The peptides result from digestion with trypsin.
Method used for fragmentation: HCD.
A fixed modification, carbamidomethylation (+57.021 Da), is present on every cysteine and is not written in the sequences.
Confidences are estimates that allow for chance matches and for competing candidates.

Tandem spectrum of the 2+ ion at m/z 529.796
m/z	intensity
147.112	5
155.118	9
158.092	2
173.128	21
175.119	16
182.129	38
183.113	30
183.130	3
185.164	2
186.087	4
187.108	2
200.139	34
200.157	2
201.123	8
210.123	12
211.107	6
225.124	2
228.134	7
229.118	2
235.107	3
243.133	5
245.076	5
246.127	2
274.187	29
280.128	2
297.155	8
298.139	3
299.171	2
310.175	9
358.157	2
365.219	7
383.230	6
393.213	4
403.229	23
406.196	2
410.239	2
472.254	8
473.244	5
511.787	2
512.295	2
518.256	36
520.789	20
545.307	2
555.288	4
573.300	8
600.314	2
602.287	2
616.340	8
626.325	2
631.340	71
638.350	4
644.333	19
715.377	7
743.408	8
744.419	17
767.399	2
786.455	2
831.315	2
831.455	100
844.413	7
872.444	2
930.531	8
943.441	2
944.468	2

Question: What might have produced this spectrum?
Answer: QVSIIDEVR (99%)

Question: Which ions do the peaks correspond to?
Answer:
* 831.455 = y7
* 631.340 = y5
* 518.256 = y4
* 200.139 = a2
* 183.113 = int. SI-H2O
* 274.187 = y2
* 403.229 = y3
* 173.128 = int. SI-CO
* 520.789 = precursor-H2O++
* 744.419 = y6
* 175.119 = y1
* 210.123 = b2-H2O
* 930.531 = y8
* 297.155 = b3-H2O
* 201.123 = int. SI
* 228.134 = b2
* 211.107 = b2-NH3
* 245.076 = int. DE
* 638.350 = b6-H2O
* 298.139 = b3-NH3
* 229.118 = int. ID
* 187.108 = int. VS
* 410.239 = b4-H2O
* 158.092 = y1-NH3
* 767.399 = b7-H2O
* 358.157 = int. IDE
Further peaks fit a co-eluting peptide: SRIDTAVELEYYK, 3+, precursor 529.61. Ions: y1 147.112, y2 310.175, b4 472.254, b5 573.300, b6 644.333, b7 743.408, y6 844.413, b8 872.444